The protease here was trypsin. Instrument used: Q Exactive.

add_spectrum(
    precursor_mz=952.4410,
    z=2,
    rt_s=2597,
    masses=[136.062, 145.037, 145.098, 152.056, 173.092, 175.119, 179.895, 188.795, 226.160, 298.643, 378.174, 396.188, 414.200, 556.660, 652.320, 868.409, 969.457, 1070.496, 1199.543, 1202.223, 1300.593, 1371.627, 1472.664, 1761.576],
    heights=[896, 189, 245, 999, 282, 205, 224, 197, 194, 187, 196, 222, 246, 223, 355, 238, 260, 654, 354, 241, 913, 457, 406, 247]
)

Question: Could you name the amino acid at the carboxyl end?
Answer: Arginine (R)

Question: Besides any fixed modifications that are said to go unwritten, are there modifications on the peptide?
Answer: No, none.

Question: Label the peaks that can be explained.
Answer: 145.098 a2; 173.092 b2; 175.119 y1; 414.200 b5-H2O; 652.320 y6; 868.409 y8; 969.457 y9; 1070.496 y10; 1199.543 y11; 1300.593 y12; 1371.627 y13; 1472.664 y14

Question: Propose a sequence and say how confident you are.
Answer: TASTATATETTSESTSTTR
How sure: 0.99

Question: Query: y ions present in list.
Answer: y1, y6, y8, y9, y10, y11, y12, y13 and y14.

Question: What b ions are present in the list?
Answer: b2.

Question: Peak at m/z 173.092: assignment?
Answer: The ion observed at m/z 173.092 is b2. It represents the first 2 residues (TA), charge 1+.